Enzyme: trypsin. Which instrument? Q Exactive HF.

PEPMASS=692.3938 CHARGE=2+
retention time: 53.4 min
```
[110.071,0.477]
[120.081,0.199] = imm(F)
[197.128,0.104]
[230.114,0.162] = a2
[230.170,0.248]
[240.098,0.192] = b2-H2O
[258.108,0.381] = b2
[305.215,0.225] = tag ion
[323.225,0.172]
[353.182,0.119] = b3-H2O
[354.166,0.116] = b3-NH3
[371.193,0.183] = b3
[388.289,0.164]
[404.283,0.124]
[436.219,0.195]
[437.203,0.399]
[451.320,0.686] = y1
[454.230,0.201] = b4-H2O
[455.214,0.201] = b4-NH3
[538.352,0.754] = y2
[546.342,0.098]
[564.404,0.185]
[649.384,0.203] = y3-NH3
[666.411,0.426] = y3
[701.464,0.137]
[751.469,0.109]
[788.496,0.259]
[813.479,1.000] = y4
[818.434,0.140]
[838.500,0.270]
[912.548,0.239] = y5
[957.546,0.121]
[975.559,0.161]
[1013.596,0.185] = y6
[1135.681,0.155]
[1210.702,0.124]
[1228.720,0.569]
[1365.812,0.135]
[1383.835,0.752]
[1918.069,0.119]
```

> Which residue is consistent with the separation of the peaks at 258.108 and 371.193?
The gap amounts to 113.085; the matching residue is leucine or isoleucine (L/I) at residue mass 113.084.

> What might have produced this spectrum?
- QELTVFQSK[TMTpro] | secure